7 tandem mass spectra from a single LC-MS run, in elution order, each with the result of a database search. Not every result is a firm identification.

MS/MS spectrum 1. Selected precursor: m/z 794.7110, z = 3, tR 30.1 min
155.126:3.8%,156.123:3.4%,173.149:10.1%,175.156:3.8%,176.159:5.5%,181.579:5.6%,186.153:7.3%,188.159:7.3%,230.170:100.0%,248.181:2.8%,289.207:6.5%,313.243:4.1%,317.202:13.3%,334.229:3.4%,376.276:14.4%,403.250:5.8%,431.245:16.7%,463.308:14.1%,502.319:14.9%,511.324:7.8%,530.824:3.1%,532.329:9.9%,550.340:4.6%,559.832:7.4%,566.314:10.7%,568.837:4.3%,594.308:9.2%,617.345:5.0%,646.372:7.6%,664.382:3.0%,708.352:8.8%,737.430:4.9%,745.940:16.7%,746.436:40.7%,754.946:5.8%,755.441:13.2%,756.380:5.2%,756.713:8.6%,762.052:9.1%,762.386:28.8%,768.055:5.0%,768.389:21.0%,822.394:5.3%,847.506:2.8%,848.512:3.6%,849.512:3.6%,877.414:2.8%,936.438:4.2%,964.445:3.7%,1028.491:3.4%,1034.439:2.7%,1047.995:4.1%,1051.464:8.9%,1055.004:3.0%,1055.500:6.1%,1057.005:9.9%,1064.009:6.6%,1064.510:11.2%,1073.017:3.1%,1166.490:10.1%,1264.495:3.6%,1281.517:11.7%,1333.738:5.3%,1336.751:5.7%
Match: (tmt)-SNYNNNDDDK(tmt)NS(ph)SK(tmt) (0.98)
Fragment ions:
- 230.170: cleaved tag
- 289.207: a1
- 317.202: b1
- 376.276: y1
- 403.250: a2
- 431.245: b2
- 463.308: y2
- 502.319: y5-H3PO4++
- 532.329: y3-H3PO4
- 559.832: y6-H3PO4++
- 566.314: a3
- 594.308: b3
- 617.345: y7-H3PO4++
- 646.372: y4-H3PO4
- 708.352: b4
- 762.052: parent-H3PO4+++
- 822.394: b5
- 936.438: b6
- 1034.439: b7-NH3
- 1051.464: b7
- 1166.490: b8
- 1264.495: b9-NH3
- 1281.517: b9

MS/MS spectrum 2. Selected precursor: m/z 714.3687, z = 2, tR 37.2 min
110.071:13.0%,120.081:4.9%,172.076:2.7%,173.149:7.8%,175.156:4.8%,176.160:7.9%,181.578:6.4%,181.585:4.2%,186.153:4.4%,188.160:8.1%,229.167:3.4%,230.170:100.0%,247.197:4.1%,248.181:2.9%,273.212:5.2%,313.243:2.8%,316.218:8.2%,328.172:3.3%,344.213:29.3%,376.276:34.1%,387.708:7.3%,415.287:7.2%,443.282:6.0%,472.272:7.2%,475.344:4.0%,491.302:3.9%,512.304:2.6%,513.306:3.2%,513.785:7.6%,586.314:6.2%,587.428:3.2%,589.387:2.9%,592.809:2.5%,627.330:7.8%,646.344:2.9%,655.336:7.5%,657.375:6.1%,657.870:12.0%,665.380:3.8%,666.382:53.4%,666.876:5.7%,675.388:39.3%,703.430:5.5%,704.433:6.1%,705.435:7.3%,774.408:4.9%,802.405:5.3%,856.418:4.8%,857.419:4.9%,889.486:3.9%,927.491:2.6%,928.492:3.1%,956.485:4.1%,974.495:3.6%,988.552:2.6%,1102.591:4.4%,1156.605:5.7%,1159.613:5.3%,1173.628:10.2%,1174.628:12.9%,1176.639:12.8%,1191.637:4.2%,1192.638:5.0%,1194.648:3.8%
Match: (tmt)-NVS(ph)DNNVK(tmt) (0.99)
Fragment ions:
- 230.170: cleaved tag
- 316.218: a1
- 344.213: b1
- 376.276: y1
- 415.287: a2
- 443.282: b2
- 475.344: y2
- 512.304: b3-H3PO4
- 589.387: y3
- 627.330: b4-H3PO4
- 665.380: parent-H3PO4++
- 703.430: y4

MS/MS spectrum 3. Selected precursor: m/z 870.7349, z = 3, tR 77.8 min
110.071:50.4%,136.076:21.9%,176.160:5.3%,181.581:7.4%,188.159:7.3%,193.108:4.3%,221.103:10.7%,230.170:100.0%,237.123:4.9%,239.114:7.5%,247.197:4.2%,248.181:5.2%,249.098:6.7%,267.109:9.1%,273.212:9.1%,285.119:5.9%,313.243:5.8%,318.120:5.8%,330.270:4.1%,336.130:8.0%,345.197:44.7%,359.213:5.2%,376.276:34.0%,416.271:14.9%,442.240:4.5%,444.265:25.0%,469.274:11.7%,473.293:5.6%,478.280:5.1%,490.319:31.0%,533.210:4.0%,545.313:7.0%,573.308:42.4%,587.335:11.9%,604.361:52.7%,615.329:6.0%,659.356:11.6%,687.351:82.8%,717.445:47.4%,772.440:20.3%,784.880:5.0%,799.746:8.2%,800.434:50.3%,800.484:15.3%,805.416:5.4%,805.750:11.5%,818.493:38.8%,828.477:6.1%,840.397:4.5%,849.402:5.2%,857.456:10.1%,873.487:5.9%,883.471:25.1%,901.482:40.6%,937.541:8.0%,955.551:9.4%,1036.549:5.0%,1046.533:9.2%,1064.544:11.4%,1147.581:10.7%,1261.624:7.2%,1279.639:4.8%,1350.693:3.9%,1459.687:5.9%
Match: (tmt)-DVENLTYT(ph)NS(ph)EHTLNNK(tmt) (0.90)
Fragment ions:
- 110.071: imm H
- 136.076: imm Y
- 221.103: int(HT-H2O)
- 230.170: cleaved tag
- 239.114: int(HT)
- 249.098: int(EH-H2O)
- 267.109: int(EH)
- 345.197: b1
- 376.276: y1
- 416.271: a2
- 444.265: b2
- 469.274: y6-H2O++
- 473.293: y2-NH3
- 478.280: y6++
- 490.319: y2
- 545.313: a3
- 573.308: b3
- 587.335: y3-NH3
- 604.361: y3
- 659.356: a4
- 687.351: b4
- 717.445: y4
- 772.440: a5
- 800.434: b5
- 800.484: y5-H2O
- 818.493: y5
- 873.487: a6
- 883.471: b6-H2O
- 901.482: b6
- 937.541: y6-H2O
- 955.551: y6
- 1036.549: a7
- 1046.533: b7-H2O
- 1064.544: b7
- 1147.581: b8-H3PO4
- 1261.624: b9-H3PO4

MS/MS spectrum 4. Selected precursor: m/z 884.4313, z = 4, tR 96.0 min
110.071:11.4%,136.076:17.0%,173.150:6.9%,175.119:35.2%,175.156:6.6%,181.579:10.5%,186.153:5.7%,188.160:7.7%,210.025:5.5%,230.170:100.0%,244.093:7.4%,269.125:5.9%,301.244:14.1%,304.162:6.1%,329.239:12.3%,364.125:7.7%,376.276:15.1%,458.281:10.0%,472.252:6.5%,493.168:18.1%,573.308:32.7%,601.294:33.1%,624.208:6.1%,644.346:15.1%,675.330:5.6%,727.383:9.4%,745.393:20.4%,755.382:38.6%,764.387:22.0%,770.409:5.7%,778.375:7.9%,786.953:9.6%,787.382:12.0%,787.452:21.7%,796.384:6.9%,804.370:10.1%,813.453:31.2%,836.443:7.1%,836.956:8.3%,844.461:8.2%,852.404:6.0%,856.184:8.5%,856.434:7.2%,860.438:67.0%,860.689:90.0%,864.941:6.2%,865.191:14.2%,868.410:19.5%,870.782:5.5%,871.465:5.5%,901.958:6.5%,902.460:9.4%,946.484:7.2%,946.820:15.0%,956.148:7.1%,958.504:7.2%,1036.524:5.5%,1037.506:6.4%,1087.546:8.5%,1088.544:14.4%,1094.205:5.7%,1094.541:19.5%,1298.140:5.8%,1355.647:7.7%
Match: (tmt)-VEDATVNEYVERPEEFNK(tmt)LDES(ph)VER (0.99)
Fragment ions:
- 136.076: imm Y
- 175.119: y1
- 230.170: cleaved tag
- 301.244: a1
- 304.162: y2
- 329.239: b1
- 458.281: b2
- 472.252: y4-H3PO4
- 573.308: b3
- 601.294: y5-H3PO4
- 644.346: b4
- 727.383: b5-H2O
- 745.393: b5
- 844.461: b6
- 901.958: y13-H3PO4++
- 902.460: y13-H3PO4++ isotope
- 958.504: b7
- 1087.546: b8

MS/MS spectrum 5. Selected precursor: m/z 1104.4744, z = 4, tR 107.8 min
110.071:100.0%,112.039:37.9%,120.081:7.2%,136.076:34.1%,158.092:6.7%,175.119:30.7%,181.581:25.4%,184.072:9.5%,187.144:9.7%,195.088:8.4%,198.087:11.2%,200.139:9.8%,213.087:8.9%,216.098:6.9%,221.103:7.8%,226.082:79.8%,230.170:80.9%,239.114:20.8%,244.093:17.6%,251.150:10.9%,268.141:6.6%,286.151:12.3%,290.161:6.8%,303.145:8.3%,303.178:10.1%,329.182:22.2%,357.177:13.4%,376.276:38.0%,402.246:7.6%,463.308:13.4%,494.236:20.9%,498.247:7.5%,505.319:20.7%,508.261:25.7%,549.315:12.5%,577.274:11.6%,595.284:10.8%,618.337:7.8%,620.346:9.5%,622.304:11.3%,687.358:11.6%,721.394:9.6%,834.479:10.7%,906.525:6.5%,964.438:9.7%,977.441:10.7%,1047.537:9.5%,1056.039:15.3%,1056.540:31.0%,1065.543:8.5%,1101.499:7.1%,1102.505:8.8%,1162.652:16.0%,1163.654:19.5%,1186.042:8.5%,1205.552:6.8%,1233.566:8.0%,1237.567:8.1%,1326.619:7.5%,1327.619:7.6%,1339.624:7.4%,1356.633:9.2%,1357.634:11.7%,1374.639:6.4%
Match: (ac)-SNIHTLAEYRDDYAENTPFNRTPDYYQS(ph)QSS(ph)FVQR (0.10); (ac)-SNIHTLAEYRDDYAENTPFNRTPDYYQSQS(ph)S(ph)FVQR (0.10); (ac)-SNIHTLAEYRDDYAENT(ph)PFNRTPDYYQSQSS(ph)FVQR (0.10); (ac)-SNIHTLAEYRDDY(ph)AENTPFNRTPDYYQSQSS(ph)FVQR (0.10)
Fragment ions (top candidate):
- 110.071: imm H
- 120.081: imm F
- 136.076: imm Y
- 158.092: y1-NH3
- 175.119: y1
- 216.098: a2
- 226.082: b2-H2O
- 244.093: b2
- 286.151: y2-NH3
- 303.178: y2
- 329.182: a3
- 357.177: b3
- 402.246: y3
- 494.236: b4
- 549.315: y4
- 577.274: b5-H2O
- 595.284: b5
- 618.337: y5-H3PO4
- 1374.639: b23++

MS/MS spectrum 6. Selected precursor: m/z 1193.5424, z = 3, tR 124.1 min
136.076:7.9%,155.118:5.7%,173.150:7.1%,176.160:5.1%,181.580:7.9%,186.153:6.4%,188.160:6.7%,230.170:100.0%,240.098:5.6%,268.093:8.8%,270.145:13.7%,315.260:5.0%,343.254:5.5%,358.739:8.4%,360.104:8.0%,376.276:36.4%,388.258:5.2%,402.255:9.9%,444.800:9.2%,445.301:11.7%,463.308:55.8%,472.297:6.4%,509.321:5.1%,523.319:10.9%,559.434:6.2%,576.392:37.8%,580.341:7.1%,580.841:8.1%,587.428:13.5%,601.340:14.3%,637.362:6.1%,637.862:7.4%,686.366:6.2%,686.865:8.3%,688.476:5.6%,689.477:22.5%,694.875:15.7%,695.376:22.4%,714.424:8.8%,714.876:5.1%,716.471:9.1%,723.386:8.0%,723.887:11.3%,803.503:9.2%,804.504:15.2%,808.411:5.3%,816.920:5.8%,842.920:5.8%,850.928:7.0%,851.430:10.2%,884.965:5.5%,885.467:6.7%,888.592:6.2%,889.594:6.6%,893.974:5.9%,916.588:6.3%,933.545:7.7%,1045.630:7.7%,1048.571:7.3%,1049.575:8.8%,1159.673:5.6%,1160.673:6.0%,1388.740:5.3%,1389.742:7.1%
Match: (tmt)-K(tmt)ESLENNDGADS(ph)IC(cam)S(ph)EYDEDILSK(tmt) (0.50); (tmt)-K(tmt)ESLENNDGADS(ph)IC(cam)SEY(ph)DEDILSK(tmt) (0.45)
Fragment ions (top candidate):
- 136.076: imm Y
- 230.170: cleaved tag
- 358.739: b2++
- 360.104: int(DED)
- 376.276: y1
- 402.255: b3++
- 445.301: y2-H2O
- 463.308: y2
- 523.319: b5++
- 559.434: a1
- 576.392: y3
- 580.341: b6++
- 580.841: b6++ isotope
- 587.428: b1
- 637.362: b7++
- 637.862: b7++ isotope
- 686.366: b8-NH3++
- 686.865: b8-NH3++ isotope
- 688.476: a2
- 689.477: y4
- 694.875: b8++
- 695.376: b8++ isotope
- 714.876: b9-NH3++
- 716.471: b2
- 723.386: b9++
- 723.887: b9++ isotope
- 803.503: b3
- 804.504: y5
- 850.928: b12-H3PO4++
- 851.430: b12-H3PO4++ isotope
- 888.592: a4
- 889.594: a4 isotope
- 916.588: b4
- 933.545: y6
- 1045.630: b5
- 1048.571: y7
- 1049.575: y7 isotope
- 1159.673: b6
- 1160.673: b6 isotope
- 1388.740: b8
- 1389.742: b8 isotope

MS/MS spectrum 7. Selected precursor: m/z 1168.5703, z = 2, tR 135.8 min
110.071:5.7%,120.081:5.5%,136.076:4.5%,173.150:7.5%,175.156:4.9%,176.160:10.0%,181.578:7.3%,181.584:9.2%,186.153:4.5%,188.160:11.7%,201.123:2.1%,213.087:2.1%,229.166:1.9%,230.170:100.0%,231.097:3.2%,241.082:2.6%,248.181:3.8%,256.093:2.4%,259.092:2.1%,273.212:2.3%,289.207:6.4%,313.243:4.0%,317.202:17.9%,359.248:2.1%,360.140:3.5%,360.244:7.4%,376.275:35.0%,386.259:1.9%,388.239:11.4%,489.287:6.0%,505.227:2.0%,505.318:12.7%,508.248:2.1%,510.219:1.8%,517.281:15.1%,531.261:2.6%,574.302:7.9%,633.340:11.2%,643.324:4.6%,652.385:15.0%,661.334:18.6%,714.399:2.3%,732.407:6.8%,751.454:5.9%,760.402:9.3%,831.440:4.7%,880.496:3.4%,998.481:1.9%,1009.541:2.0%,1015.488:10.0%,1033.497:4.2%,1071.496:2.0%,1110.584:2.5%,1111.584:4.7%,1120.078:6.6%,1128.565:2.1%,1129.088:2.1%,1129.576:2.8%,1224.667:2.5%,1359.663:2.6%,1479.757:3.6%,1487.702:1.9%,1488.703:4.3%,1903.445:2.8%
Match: (tmt)-SAEGSVAS(ph)DITEEVFEK(tmt) (0.95); (tmt)-SAEGSVASDIT(ph)EEVFEK(tmt) (0.05)
Fragment ions (top candidate):
- 120.081: imm F
- 213.087: int(TE-H2O)
- 230.170: cleaved tag
- 231.097: int(TE)
- 241.082: int(EE-H2O)
- 259.092: int(EE)
- 289.207: a1
- 317.202: b1
- 359.248: y1-NH3
- 360.140: int(TEE)
- 360.244: a2
- 376.275: y1
- 388.239: b2
- 489.287: a3
- 505.227: int(EEVF)
- 505.318: y2
- 517.281: b3
- 574.302: b4
- 633.340: a5
- 643.324: b5-H2O
- 652.385: y3
- 661.334: b5
- 732.407: a6
- 751.454: y4
- 760.402: b6
- 831.440: b7
- 880.496: y5
- 1009.541: y6
- 1015.488: b9-H3PO4
- 1110.584: y7
- 1128.565: b10-H3PO4
- 1129.576: b10-H3PO4 isotope
- 1487.702: b13-H3PO4

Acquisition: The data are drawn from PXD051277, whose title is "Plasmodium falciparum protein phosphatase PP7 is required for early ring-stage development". The sample originates from Plasmodium falciparum 3D7. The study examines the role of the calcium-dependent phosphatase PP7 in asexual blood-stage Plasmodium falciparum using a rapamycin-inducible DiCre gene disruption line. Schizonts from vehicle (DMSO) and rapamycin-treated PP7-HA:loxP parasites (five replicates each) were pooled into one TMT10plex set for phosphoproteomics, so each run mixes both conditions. The sample: strain: 3D7 DiCre PP7-HA:loxP; material: schizonts (saponin-lysed parasite pellet); medium: RPMI 1640 with Albumax II in human erythrocytes; extract: SMOAC phosphopeptide enrichment, basic reversed-phase fractionation; tmt channels: vehicle (DMSO) vs rapamycin-induced PP7 disruption, 5 each; fraction: fraction 4. Proteolytic enzyme: trypsin. Fragmentation: HCD; instrument: Orbitrap Eclipse.